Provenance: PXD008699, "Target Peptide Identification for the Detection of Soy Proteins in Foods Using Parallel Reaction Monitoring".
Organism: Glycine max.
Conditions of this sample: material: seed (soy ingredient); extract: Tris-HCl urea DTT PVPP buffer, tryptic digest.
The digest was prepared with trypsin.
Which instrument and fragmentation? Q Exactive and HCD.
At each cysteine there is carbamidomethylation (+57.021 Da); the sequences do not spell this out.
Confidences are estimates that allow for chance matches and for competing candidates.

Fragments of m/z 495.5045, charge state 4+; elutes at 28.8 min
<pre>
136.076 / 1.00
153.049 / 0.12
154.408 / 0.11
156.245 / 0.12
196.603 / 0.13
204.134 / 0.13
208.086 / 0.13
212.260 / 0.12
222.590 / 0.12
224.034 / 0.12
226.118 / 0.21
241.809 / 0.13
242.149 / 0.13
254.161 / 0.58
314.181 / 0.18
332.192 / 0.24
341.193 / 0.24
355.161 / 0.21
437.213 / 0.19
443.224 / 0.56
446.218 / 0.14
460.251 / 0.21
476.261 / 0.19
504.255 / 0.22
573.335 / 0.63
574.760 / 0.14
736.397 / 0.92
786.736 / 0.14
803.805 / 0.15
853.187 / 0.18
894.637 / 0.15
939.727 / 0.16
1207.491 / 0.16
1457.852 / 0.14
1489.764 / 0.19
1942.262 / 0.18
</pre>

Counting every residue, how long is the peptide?
It contains 17 residues.

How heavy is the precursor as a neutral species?
1977.989 Da; that is (m/z − 1.00728) times 4.

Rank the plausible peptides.
RPSYTNGPQEIYIQQGK (0.99)

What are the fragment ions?
136.076 immonium Y | 204.134 y2 | 226.118 internal PQ | 242.149 internal IQ | 254.161 b2 | 314.181 y3-H2O | 332.192 y3 | 341.193 b3 | 355.161 internal PQE | 437.213 b8²⁺ | 443.224 y4-NH3 | 460.251 y4 | 476.261 a4 | 504.255 b4 | 573.335 y5 | 736.397 y6

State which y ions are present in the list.
y2, y3, y4, y5 and y6.